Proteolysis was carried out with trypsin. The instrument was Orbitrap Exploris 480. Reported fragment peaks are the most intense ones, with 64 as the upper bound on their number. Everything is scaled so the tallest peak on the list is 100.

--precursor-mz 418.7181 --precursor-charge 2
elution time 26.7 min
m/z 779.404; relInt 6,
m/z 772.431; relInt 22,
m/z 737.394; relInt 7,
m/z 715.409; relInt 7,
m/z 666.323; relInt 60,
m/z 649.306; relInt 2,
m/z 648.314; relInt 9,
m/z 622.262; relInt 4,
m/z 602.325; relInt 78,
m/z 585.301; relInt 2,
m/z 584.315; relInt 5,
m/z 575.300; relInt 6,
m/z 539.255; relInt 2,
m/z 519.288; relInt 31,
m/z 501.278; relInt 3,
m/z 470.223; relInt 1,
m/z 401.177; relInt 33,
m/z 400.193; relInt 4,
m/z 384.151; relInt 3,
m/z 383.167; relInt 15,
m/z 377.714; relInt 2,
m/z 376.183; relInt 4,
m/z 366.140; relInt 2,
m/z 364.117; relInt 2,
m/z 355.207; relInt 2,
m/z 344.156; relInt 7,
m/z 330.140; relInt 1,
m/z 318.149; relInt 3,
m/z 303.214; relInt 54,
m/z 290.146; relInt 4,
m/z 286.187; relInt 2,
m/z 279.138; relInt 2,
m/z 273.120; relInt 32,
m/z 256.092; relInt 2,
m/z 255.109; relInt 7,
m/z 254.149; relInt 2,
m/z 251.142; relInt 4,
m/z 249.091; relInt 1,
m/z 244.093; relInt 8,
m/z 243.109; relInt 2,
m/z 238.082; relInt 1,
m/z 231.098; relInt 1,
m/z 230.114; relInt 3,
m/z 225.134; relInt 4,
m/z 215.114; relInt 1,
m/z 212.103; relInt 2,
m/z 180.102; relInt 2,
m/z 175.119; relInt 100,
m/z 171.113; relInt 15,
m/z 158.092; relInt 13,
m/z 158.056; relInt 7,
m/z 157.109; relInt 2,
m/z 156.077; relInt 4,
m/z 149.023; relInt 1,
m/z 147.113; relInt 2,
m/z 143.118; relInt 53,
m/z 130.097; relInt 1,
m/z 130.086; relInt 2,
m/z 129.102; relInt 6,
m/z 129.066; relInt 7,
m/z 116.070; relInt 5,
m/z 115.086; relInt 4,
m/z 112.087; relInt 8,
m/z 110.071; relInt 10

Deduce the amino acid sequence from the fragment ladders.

The precursor at m/z 418.7181 with charge 2+ has a neutral mass of 835.422 Da.

Reading from the C-terminal end, the y series starts at water plus a proton (19.018):
y1 175.119: +156.101 = R
y2 303.214: +128.095 = K
y4 519.288: +216.074 = a gap that may be D + T, or E + S (this step gives no order)
y5 666.323: +147.035 = M(+15.99)
y6 779.404: +113.081 = L/I
Going from the last y ion to the whole peptide (MH+): 57.02 = G

Series: b; read from: N-terminus; start: a proton (1.007):
b2 171.113: +170.106 = a gap that may be A + V, or G + L/I (this step gives no order)
b3 318.149: +147.036 = M(+15.99)

Sequence with mass gaps: GLM[+15.9949]{216.074}KR. I and L are not distinguished.

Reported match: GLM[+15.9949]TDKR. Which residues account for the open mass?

The gap of 216.074 is TD, calculated 216.075.
Its calculated mass is 835.422 Da, and the precursor gives 835.422.

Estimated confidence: high
What each peak is: 112.087 is immonium R-NH3 | 143.118 is a2+ | 157.109 is y1-H2O+ | 158.092 is y1-NH3+ | 171.113 is b2+ | 175.119 is y1+ | 249.091 is M[+15.9949]T internal | 251.142 is y4-H2O++ | 254.149 is b3-CH4SO+ | 286.187 is y2-NH3+ | 303.214 is y2+ | 318.149 is b3+ | 364.117 is M[+15.9949]TD internal | 470.223 is b5-CH4SO+ | 501.278 is y4-H2O+ | 519.288 is y4+ | 602.325 is y5-CH4SO+ | 648.314 is y5-H2O+ | 666.323 is y5+ | 715.409 is y6-CH4SO+ | 779.404 is y6+